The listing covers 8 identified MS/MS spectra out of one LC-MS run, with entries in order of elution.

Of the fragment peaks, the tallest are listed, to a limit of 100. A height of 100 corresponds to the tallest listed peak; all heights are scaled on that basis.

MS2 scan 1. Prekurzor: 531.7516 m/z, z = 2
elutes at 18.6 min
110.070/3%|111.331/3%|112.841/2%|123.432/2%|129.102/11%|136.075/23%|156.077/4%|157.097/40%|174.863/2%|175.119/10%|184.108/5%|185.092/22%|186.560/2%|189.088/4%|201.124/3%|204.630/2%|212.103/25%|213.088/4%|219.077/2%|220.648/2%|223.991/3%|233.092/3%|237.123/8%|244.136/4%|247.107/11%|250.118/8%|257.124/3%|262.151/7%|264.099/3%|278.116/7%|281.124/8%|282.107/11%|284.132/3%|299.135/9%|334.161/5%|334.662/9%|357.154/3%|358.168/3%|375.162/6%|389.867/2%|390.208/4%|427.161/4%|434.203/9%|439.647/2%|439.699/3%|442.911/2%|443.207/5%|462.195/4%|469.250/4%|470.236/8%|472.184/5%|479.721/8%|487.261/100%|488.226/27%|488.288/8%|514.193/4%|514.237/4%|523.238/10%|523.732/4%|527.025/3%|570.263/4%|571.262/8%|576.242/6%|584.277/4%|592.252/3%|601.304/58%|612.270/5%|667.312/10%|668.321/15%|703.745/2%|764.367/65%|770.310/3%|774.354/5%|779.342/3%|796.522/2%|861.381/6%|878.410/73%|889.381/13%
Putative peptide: SPNYNPQSR
Conf.: very high, 99%
Theoretical neutral mass: 1061.4890 Da | Intensity explained: 68% | Cleavages seen: 7 of 8 | Precursor neutral mass: 1061.489 Da
Peak identities:
175.119: y1
262.151: y2
390.208: y3
487.261: y4
244.136: y4++
601.304: y5
764.367: y6
878.410: y7
185.092: b2
299.135: b3
462.195: b4
576.242: b5
469.250: y4-H2O
470.236: y4-NH3
584.277: y5-NH3
861.381: y7-NH3
479.721: y8-NH3++
281.124: b3-H2O
282.107: b3-NH3
157.097: a2
434.203: a4
523.238: parent-NH3++
184.108: int PN-CO
212.103: int PN
250.118: int NY-CO
278.116: int NY
136.075: imm. Y

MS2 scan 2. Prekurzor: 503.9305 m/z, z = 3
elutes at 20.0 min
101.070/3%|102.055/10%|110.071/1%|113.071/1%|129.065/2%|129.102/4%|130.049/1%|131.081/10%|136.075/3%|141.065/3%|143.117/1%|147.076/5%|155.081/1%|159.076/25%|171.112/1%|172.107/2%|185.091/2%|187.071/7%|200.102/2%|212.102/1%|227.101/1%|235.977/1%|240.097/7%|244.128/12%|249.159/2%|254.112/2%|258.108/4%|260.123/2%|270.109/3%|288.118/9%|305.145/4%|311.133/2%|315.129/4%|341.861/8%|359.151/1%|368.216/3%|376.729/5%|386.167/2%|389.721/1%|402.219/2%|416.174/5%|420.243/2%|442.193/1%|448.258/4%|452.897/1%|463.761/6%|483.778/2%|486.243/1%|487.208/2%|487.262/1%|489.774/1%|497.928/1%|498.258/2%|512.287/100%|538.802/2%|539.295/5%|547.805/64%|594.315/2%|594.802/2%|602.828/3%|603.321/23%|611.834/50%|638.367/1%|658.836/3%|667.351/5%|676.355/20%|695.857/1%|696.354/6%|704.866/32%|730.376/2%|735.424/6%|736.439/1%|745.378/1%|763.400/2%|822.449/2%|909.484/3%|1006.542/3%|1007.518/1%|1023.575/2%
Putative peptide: TGEQAPSSPPRRVQ
Conf.: very high, 99%
Theoretical neutral mass: 1508.7696 Da | Intensity explained: 86% | Cleavages seen: 9 of 13 | Precursor neutral mass: 1508.770 Da
Peak identities:
147.076: y1
376.729: y6++
420.243: y7++
463.761: y8++
1023.575: y9
512.287: y9++
547.805: y10++
611.834: y11++
676.355: y12++
704.866: y13++
159.076: b2
288.118: b3
416.174: b4
487.208: b5
129.065: y1-H2O
130.049: y1-NH3
638.367: y5-NH3
735.424: y6-NH3
368.216: y6-NH3++
822.449: y7-NH3
909.484: y8-NH3
1006.542: y9-NH3
538.802: y10-H2O++
539.295: y10-NH3++
602.828: y11-H2O++
603.321: y11-NH3++
667.351: y12-H2O++
695.857: y13-H2O++
696.354: y13-NH3++
141.065: b2-H2O
270.109: b3-H2O
131.081: a2
260.123: a3
497.928: parent-H2O+++
498.258: parent-NH3+++
172.107: int QA-CO
185.091: int PS
187.071: int GE
200.102: int QA
240.097: int EQ-H2O
258.108: int EQ
315.129: int GEQ
386.167: int GEQA
101.070: imm. Q
102.055: imm. E

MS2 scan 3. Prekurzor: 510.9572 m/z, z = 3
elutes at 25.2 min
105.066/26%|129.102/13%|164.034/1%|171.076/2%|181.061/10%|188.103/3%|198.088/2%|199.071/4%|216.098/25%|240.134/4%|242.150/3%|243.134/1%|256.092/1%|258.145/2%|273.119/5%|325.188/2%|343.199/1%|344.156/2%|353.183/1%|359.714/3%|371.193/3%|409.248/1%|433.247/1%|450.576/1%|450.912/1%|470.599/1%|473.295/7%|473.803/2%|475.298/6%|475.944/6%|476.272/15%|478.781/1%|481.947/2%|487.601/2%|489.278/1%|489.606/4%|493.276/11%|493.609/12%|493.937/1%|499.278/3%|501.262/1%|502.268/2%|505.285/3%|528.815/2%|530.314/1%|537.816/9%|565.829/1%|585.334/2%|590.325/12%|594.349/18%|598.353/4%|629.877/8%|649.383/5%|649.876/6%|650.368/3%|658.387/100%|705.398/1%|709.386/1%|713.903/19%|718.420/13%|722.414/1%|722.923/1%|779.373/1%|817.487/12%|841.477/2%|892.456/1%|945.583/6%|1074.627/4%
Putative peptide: SQGAIEKVKDATRK
Conf.: very high, 99%
Theoretical neutral mass: 1529.8526 Da | Intensity explained: 66% | Cleavages seen: 10 of 13 | Precursor neutral mass: 1529.850 Da
Peak identities:
475.298: y4
590.325: y5
718.420: y6
359.714: y6++
817.487: y7
409.248: y7++
945.583: y8
473.295: y8++
1074.627: y9
537.816: y9++
629.877: y11++
658.387: y12++
722.414: y13++
481.947: y13+++
216.098: b2
273.119: b3
344.156: b4
129.102: y1-H2O
528.815: y9-H2O++
649.383: y12-H2O++
649.876: y12-NH3++
713.903: y13-NH3++
198.088: b2-H2O
199.071: b2-NH3
256.092: b3-NH3
188.103: a2
505.285: parent-NH3+++
240.134: int EK-H2O
242.150: int GAI
243.134: int IE
258.145: int EK
343.199: int VKD
371.193: int GAIE

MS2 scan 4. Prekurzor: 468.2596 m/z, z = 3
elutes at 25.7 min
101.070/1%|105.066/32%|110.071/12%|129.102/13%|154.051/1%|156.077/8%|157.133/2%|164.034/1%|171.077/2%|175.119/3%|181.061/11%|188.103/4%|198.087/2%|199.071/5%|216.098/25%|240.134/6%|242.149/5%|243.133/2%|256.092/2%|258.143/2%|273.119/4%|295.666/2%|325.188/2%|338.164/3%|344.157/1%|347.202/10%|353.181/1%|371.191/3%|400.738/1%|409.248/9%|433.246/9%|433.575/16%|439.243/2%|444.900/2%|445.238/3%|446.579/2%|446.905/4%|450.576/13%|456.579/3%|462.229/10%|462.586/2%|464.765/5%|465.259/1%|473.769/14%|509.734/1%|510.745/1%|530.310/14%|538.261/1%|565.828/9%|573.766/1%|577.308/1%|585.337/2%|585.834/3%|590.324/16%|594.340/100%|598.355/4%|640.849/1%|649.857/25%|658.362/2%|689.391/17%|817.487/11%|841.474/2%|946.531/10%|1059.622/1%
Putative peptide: SQGAIEKVKDATR
Conf.: very high, 99%
Theoretical neutral mass: 1401.7576 Da | Intensity explained: 68% | Cleavages seen: 11 of 12 | Precursor neutral mass: 1401.757 Da
Peak identities:
175.119: y1
347.202: y3
462.229: y4
590.324: y5
295.666: y5++
689.391: y6
817.487: y7
409.248: y7++
946.531: y8
473.769: y8++
1059.622: y9
530.310: y9++
565.828: y10++
594.340: y11++
658.362: y12++
216.098: b2
273.119: b3
344.157: b4
400.738: y7-NH3++
464.765: y8-H2O++
465.259: y8-NH3++
585.337: y11-H2O++
649.857: y12-NH3++
198.087: b2-H2O
199.071: b2-NH3
256.092: b3-NH3
188.103: a2
462.586: parent-NH3+++
240.134: int EK-H2O
242.149: int GAI
243.133: int IE
258.143: int EK
371.191: int GAIE
101.070: imm. Q
585.834: y11-H2O++ isotope

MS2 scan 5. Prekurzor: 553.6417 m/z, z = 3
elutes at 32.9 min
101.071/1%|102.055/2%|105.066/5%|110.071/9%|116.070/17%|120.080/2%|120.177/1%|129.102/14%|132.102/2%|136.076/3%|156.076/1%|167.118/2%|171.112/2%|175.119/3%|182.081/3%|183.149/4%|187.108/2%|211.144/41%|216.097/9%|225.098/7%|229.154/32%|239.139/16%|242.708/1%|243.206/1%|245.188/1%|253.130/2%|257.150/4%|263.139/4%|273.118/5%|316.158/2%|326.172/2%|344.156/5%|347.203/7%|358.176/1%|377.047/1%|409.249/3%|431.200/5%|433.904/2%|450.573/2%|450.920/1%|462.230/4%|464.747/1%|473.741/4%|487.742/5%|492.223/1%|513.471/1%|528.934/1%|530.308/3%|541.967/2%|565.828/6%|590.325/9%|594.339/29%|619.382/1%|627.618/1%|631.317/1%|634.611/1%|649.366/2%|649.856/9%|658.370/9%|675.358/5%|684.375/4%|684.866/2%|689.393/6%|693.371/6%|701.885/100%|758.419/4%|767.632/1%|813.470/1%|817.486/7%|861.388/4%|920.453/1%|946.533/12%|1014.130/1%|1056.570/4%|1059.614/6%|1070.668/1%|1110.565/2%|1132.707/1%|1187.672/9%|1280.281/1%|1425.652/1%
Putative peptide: [Acetyl]-TISQGAIEKVKDATR
Conf.: very high, 99%
Theoretical neutral mass: 1657.8999 Da | Intensity explained: 65% | Cleavages seen: 12 of 14 | Precursor neutral mass: 1657.903 Da
Peak identities:
175.119: y1
347.203: y3
462.230: y4
590.325: y5
689.393: y6
817.486: y7
409.249: y7++
946.533: y8
1059.614: y9
530.308: y9++
565.828: y10++
1187.672: y11
594.339: y11++
658.370: y12++
701.885: y13++
257.150: b2
649.366: y12-H2O++
649.856: y12-NH3++
693.371: y13-NH3++
239.139: b2-H2O
326.172: b3-H2O
116.070: a1
229.154: a2
216.097: int SQ
273.118: int SQG
344.156: int SQGA
101.071: imm. Q
102.055: imm. E

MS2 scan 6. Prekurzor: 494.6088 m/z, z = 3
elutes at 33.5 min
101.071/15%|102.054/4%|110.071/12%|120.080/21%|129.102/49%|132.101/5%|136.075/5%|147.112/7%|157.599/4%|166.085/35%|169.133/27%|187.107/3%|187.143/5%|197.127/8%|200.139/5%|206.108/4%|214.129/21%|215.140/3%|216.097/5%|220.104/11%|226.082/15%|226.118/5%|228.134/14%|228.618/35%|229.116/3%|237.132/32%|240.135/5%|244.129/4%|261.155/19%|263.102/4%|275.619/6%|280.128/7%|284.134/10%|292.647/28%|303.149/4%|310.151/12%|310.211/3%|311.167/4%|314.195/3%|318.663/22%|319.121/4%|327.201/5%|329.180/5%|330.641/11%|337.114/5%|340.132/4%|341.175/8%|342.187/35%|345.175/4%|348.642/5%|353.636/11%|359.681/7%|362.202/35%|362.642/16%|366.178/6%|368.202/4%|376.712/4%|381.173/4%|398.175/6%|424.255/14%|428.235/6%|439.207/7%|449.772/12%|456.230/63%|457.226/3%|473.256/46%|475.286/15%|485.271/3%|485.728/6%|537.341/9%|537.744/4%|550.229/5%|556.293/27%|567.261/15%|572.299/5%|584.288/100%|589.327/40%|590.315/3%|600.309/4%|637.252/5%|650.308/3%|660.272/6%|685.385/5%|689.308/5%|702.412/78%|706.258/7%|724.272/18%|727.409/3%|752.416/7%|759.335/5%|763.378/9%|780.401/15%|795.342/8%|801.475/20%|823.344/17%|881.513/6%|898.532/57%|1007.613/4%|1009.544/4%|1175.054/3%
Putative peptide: RGQNQPVLNITNK
Conf.: very high, 99%
Theoretical neutral mass: 1480.8110 Da | Intensity explained: 66% | Cleavages seen: 11 of 12 | Precursor neutral mass: 1480.805 Da
Peak identities:
147.112: y1
261.155: y2
362.202: y3
475.286: y4
589.327: y5
702.412: y6
801.475: y7
898.532: y8
449.772: y8++
214.129: b2
342.187: b3
456.230: b4
228.618: b4++
584.288: b5
292.647: b5++
341.175: b6++
780.401: b7
129.102: y1-H2O
244.129: y2-NH3
345.175: y3-NH3
572.299: y5-NH3
685.385: y6-NH3
881.513: y8-NH3
439.207: b4-NH3
220.104: b4-NH3++
567.261: b5-NH3
284.134: b5-NH3++
763.378: b7-NH3
314.195: a3
428.235: a4
556.293: a5
752.416: a7
169.133: int PV-CO
187.143: int IT-CO
197.127: int PV
200.139: int LN-CO
215.140: int IT
216.097: int TN
226.118: int QP
228.134: int LN
310.211: int PVL
327.201: int VLN
329.180: int NIT
424.255: int PVLN
537.341: int PVLNI
101.071: imm. Q

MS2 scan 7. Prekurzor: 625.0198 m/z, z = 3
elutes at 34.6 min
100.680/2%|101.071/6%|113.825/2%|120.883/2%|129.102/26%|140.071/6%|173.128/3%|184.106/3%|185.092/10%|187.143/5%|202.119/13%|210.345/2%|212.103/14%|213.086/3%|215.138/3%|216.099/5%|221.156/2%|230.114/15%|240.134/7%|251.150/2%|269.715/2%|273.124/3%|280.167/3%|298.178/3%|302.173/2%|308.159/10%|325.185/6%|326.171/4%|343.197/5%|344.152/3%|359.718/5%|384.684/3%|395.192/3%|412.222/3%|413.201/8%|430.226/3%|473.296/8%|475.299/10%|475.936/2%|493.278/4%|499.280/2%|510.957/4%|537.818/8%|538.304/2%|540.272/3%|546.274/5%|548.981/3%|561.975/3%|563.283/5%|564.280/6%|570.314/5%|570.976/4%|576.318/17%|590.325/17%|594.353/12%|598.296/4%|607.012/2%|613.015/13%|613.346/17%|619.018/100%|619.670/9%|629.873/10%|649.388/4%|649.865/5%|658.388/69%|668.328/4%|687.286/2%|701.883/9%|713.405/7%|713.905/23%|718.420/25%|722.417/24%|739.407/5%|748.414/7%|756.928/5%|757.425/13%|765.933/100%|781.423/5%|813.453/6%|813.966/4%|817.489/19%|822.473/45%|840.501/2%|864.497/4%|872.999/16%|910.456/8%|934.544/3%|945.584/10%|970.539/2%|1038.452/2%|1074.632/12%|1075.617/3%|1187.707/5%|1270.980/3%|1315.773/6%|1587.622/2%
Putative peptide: QTISQGAIEKVKDATRK
Conf.: very high, 99%
Theoretical neutral mass: 1872.0429 Da | Intensity explained: 74% | Cleavages seen: 13 of 16 | Precursor neutral mass: 1872.038 Da
Peak identities:
475.299: y4
590.325: y5
718.420: y6
359.718: y6++
817.489: y7
945.584: y8
473.296: y8++
1074.632: y9
537.818: y9++
1187.707: y10
594.353: y10++
629.873: y11++
1315.773: y12
658.388: y12++
722.417: y13++
765.933: y14++
510.957: y14+++
822.473: y15++
872.999: y16++
230.114: b2
343.197: b3
430.226: b4
129.102: y1-H2O
649.388: y12-H2O++
713.905: y13-NH3++
756.928: y14-H2O++
757.425: y14-NH3++
813.966: y15-NH3++
212.103: b2-H2O
213.086: b2-NH3
325.185: b3-H2O
326.171: b3-NH3
412.222: b4-H2O
413.201: b4-NH3
540.272: b5-H2O
781.423: b8-H2O
910.456: b9-H2O
101.071: a1
202.119: a2
619.018: parent-H2O+++
187.143: int TI-CO
215.138: int TI
216.099: int SQ
302.173: int TIS

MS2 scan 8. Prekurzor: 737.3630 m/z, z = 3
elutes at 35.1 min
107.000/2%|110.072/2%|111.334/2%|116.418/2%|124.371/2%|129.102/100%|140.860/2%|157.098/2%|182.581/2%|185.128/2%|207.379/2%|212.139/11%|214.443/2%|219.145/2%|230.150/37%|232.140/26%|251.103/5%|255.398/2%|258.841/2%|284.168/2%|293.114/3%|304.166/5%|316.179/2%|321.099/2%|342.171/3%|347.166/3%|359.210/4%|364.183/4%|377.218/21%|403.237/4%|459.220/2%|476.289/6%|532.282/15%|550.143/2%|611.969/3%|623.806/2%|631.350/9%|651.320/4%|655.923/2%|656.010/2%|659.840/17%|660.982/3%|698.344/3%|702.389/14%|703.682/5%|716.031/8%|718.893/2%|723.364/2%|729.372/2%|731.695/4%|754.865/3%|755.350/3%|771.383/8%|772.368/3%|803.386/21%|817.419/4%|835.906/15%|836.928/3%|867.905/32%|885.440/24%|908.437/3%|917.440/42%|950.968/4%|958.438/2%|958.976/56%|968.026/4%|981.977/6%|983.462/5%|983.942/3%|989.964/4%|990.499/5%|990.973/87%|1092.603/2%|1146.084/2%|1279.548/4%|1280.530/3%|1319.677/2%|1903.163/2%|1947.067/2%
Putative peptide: TKFVEGAREVEM[Oxidation]DAVGKDGR
Conf.: very high, 99%
Theoretical neutral mass: 2209.0797 Da | Intensity explained: 79% | Cleavages seen: 11 of 19 | Precursor neutral mass: 2209.067 Da
Peak identities:
232.140: y2
347.166: y3
532.282: y5
631.350: y6
316.179: y6++
702.389: y7
817.419: y8
803.386: y15++
867.905: y16++
917.440: y17++
990.973: y18++
660.982: y18+++
703.682: y19+++
230.150: b2
377.218: b3
476.289: b4
771.383: y15-CH4SO++
835.906: y16-CH4SO++
885.440: y17-CH4SO++
908.437: y17-H2O++
958.976: y18-CH4SO++
981.977: y18-H2O++
212.139: b2-H2O
359.210: b3-H2O
716.031: parent-CH4SO+++
731.695: parent-NH3+++
129.102: int VG-CO
157.098: int VG

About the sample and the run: Origin (species): Homo sapiens. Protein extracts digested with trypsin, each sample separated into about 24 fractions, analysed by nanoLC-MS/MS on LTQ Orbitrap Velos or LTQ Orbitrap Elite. The experiment used HCD for fragmentation.